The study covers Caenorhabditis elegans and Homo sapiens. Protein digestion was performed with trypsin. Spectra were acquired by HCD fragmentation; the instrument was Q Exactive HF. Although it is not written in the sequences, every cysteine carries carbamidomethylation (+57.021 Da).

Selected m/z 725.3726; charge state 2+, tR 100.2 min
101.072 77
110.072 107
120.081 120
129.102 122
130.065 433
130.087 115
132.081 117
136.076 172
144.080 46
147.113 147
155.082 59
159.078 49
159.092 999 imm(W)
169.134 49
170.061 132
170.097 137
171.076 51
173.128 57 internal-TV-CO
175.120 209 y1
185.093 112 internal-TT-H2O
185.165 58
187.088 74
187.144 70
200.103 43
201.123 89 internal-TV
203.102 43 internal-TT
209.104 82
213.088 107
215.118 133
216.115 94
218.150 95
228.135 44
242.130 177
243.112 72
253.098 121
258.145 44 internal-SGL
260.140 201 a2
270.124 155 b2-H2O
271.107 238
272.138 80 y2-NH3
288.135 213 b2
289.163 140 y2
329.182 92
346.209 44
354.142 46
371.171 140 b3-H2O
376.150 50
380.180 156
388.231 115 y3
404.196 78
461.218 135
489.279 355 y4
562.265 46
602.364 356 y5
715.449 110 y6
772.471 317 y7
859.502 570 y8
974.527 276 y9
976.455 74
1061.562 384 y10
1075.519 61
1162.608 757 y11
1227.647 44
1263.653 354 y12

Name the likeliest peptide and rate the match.
#1 WTTSDSGLLTVNR | confident, 99%

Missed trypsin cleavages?
No, none.